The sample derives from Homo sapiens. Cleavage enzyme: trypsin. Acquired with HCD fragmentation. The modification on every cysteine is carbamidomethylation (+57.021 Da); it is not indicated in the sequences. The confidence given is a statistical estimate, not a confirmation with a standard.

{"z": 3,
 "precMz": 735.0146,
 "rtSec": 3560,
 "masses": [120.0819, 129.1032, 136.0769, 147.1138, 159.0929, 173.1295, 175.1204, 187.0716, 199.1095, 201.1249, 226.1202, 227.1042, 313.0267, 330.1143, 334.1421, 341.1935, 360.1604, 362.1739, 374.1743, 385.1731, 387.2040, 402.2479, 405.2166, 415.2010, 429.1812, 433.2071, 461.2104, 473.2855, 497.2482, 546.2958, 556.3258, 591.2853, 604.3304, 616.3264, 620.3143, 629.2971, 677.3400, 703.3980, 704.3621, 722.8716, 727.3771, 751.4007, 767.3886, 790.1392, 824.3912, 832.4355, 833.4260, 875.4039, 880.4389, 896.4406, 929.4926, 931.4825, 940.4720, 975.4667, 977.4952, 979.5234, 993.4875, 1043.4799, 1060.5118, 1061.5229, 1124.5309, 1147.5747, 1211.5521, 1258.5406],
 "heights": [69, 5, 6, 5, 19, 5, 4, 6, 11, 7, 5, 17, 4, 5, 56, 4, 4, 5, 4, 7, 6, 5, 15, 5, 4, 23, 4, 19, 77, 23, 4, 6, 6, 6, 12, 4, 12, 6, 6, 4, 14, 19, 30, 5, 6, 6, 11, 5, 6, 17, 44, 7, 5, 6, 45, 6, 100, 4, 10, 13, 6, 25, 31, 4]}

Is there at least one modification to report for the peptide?
Yes, as follows: oxidation on M15.

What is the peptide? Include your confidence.
* ADFVLMDTVSMPEFM[Oxidation]ANLR (prob. 0.98)

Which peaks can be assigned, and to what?
175.1204 is y1, 402.2479 is y3, 473.2855 is y4, 620.3143 is y5, 767.3886 is y6, 896.4406 is y7, 993.4875 is y8, 497.2482 is y8²⁺, 1124.5309 is y9, 1211.5521 is y10, 187.0716 is b2, 334.1421 is b3, 433.2071 is b4, 546.2958 is b5, 677.3400 is b6, 556.3258 is y5-CH4SO, 832.4355 is y7-CH4SO, 929.4926 is y8-CH4SO, 975.4667 is y8-H2O, 415.2010 is b4-H2O, 875.4039 is b8-H2O, 1061.5229 is b10-H2O, 405.2166 is a4, 173.1295 is internal TV-CO, 199.1095 is internal PE-CO, 201.1249 is internal TV, 227.1042 is internal PE, 360.1604 is internal LMD, 362.1739 is internal DFV, 374.1743 is internal PEF, 461.2104 is internal LMDT, 120.0819 is imm(F)

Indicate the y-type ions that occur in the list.
y1, y3, y4, y5, y6, y7, y8, y9 and y10.

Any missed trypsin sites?
Missed sites: 0.